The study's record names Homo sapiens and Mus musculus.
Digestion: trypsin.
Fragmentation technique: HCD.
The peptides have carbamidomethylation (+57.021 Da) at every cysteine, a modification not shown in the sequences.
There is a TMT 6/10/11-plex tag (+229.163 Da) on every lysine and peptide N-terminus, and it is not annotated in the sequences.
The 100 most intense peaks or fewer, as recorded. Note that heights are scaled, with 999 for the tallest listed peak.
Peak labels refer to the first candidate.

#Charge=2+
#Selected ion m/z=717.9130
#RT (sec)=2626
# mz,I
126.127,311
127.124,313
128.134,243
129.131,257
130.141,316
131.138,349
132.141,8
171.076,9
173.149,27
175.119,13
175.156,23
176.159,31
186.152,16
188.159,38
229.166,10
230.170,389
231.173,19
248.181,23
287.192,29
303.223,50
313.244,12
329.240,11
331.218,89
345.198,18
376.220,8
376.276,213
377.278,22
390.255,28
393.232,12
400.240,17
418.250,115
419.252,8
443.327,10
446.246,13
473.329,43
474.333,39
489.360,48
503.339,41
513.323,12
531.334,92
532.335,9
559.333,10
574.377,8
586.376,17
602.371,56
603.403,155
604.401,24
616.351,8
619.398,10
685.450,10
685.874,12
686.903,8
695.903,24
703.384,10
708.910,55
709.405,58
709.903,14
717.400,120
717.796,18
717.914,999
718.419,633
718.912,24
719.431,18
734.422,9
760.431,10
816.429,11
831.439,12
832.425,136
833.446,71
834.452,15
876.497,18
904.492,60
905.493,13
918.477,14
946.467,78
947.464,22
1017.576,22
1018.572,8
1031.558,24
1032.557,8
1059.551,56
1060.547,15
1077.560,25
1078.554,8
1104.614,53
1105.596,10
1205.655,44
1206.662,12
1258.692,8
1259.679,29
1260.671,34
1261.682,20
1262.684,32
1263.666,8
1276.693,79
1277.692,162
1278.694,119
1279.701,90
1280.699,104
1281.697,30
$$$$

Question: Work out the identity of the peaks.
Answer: y1 376.276, y2 489.360, y3 603.403, y6 904.492, y7 1017.576, y8 1104.614, b1 331.218, b2 418.250, b3 531.334, b4 602.371, b6 832.425, b7 946.467, b8 1059.551, y3-NH3 586.376, y5-NH3 816.429, b2-H2O 400.240, b3-H2O 513.323, a1 303.223, a2 390.255, a3 503.339, a4 574.377, a7 918.477, a8 1031.558, p-H2O++ 708.910, p-NH3++ 709.405, p++ 717.914, tag ion 230.170, reporter ion 126.127, reporter ion 127.124, reporter ion 128.134, reporter ion 129.131, reporter ion 130.141, reporter ion 131.138, reporter ion iso1 132.141, tag ion iso1 231.173, y1 iso1 377.278, b2 iso1 419.252, b3 iso1 532.335, y3 iso1 604.401, p-NH3++ iso1 709.903, p++ iso1 718.419, y6 iso1 905.493, b7 iso1 947.464, y7 iso1 1018.572, a8 iso1 1032.557, b8 iso1 1060.547

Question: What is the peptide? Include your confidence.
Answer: TSLADDNLK
Certainty: 0.99

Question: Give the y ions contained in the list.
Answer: y1, y2, y3, y6, y7 and y8.

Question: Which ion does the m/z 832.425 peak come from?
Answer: The peak at m/z 832.425 comes from b6, that is, the first 6 residues (TSLADD), charge 1+.

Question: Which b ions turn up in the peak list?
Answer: b1, b2, b3, b4, b6, b7 and b8.

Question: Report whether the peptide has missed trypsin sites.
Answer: Missed cleavages: none.